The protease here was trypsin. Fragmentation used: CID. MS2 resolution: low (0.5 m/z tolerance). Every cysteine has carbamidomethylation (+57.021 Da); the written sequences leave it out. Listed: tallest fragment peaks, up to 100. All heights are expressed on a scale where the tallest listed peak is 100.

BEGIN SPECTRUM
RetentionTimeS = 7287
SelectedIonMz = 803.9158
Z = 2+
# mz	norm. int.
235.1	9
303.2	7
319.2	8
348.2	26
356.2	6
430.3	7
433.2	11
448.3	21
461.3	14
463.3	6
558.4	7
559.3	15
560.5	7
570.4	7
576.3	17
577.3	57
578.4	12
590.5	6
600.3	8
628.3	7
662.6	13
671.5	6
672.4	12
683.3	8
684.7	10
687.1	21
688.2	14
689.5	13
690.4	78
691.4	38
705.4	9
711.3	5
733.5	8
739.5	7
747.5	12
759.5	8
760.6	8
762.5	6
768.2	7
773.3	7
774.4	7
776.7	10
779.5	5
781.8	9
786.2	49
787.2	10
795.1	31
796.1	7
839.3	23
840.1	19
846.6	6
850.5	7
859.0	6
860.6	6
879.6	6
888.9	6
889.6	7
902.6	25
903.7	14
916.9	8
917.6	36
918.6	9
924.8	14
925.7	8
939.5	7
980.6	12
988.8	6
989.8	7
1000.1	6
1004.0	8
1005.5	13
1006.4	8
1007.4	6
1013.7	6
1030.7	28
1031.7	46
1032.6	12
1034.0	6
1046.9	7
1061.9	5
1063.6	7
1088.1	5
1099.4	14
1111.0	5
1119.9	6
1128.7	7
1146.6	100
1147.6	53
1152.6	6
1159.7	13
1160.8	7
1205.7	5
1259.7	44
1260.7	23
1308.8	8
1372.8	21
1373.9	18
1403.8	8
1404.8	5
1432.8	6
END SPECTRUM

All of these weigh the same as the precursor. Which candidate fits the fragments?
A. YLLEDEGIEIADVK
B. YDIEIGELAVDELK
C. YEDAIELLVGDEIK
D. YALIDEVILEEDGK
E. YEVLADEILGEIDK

Option D, YALIDEVILEEDGK. In terms of matched b and y ions, the counts are 2 for A, 4 for B, 4 for C, 19 for D and 6 for E.

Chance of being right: 0.99
Fragment annotation: y3 = 319.2, y4 = 448.3, y5 = 577.3, y6 = 690.4, y8 = 902.6, y9 = 1031.7, y10 = 1146.6, y11 = 1259.7, y12 = 1372.8, y12^2+ = 687.1, b2 = 235.1, b3 = 348.2, b4 = 461.3, b5 = 576.3, b6 = 705.4, b8 = 917.6, b9 = 1030.7, b10 = 1159.7, b12 = 1403.8, y4-18 = 430.3, y6-18 = 672.4, y10-18 = 1128.7, b5-18 = 558.4, a13 = 1432.8, y5-18 or b5-17 = 559.3, prec-18^2+ = 795.1, y5 iso1 = 578.4, y6 iso1 = 691.4, y8 iso1 = 903.7, b8 iso1 = 918.6, y9 iso1 = 1032.6, y10 iso1 = 1147.6, b10 iso1 = 1160.8, y11 iso1 = 1260.7, y12 iso1 = 1373.9, b12 iso1 = 1404.8